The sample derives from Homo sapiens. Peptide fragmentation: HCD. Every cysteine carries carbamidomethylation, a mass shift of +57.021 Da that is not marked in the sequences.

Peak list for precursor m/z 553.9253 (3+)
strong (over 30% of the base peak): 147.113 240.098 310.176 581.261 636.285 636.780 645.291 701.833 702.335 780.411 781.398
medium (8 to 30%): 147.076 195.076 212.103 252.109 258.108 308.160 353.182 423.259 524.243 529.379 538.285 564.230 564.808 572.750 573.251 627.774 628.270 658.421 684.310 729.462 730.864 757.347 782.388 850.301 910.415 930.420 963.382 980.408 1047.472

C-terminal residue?
Lysine, i.e. K.

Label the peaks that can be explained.
y1 +K 147.113
y2 +Y 310.176
y3 +I 423.259
y4 +D 538.285
y7 +ENE 910.415
y8 +H 1047.472
y8^2+ 524.243
y9^2+ +N 581.261
y10^2+ +Q 645.291
y11^2+ +L 701.833
b2 +EQ 258.108
y2-17^2+ 147.076
y9-17^2+ 572.750
y10-18^2+ 636.285
y10-17^2+ 636.780
y12-17^2+ 757.347
b2-18 240.098
b3-18 353.182
NH internal 252.109
y9-17^2+ 13C 573.251
y11^2+ 13C 702.335

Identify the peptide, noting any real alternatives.
EQLQNHENEDIYK [near certain, 99%]

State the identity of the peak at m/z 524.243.
m/z 524.243 is due to y8^2+, that is, the last 8 residues (HENEDIYK), charge 2+.

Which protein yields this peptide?
Importin subunit alpha-3 (KPNA4, O00629), residues 463 to 475.